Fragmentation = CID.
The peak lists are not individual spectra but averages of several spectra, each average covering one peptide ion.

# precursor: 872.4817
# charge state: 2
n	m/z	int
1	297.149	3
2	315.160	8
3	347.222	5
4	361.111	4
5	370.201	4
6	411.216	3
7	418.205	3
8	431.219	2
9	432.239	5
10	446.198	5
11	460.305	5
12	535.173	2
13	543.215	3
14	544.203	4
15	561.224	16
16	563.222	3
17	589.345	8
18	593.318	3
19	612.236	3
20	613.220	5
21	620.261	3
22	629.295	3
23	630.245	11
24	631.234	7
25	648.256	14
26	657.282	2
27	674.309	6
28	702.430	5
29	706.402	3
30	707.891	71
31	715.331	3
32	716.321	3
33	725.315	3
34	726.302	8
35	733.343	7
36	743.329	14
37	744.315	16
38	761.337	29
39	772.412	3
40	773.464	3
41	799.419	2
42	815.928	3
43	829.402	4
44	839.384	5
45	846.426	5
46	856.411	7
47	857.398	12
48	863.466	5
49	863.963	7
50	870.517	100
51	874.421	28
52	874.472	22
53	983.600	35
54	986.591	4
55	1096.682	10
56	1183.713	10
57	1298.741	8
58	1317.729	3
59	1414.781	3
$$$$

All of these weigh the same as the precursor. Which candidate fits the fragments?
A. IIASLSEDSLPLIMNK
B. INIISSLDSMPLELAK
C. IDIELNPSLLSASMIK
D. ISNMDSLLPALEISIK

D
Match counts for b and y ions: 2 for A, 1 for B, 1 for C and 18 for D.

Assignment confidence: confident, 99%
Fragment annotation:
* 870.517 = y8+
* 983.600 = y9+
* 761.337 = b7+
* 874.421 = b8+
* 744.315 = b7-NH3+
* 561.224 = b5+
* 648.256 = b6+
* 743.329 = b7-H2O+
* 857.398 = b8-NH3+
* 630.245 = b6-H2O+
* 1183.713 = y11+
* 1096.682 = y10+
* 1298.741 = y12+
* 315.160 = b3+
* 589.345 = y5+
* 733.343 = a7+
* 631.234 = b6-NH3+
* 856.411 = b8-H2O+
* 863.963 = precursor-NH3++
* 863.466 = precursor-H2O++
* 446.198 = b4+
* 702.430 = y6+
* 846.426 = a8+
* 347.222 = y3+
* 460.305 = y4+
* 544.203 = b5-NH3+
* 361.111 = int(NMD)
* 773.464 = y7+
* 543.215 = b5-H2O+
* 620.261 = a6+
* 772.412 = y14++
* 418.205 = a4+
* 815.928 = y15++
* 297.149 = b3-H2O+
* 411.216 = int(PALE)